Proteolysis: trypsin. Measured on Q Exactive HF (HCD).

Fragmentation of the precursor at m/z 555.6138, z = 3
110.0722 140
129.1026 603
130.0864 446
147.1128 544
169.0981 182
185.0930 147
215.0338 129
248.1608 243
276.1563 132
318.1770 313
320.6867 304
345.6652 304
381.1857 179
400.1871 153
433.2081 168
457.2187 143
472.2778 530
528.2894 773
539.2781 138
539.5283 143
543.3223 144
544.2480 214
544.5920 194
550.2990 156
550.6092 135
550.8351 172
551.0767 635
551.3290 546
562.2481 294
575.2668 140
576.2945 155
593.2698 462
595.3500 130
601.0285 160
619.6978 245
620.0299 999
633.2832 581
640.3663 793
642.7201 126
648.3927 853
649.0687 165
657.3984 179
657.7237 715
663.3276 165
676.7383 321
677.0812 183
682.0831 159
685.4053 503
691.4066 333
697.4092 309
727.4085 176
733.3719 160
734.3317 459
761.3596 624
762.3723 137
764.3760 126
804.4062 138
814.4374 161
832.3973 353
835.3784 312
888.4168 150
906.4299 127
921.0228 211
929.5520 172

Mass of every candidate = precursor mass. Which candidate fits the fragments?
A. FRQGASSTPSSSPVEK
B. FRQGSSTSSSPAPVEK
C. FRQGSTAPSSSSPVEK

Option: B; peptide: FRQGSSTSSSPAPVEK. Per candidate, the matched b and y ions number 4 for A, 11 for B and 5 for C.

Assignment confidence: near certain, 99%
Assigned peaks:
y1-H2O 129.1026
y1-NH3 130.0864
y1 147.1128
y2 276.1563
y6 2+ 320.6867
y4 472.2778
y5 543.3223
b5 576.2945
y6 640.3663
b6 663.3276
y7 727.4085
b7 764.3760
y8 814.4374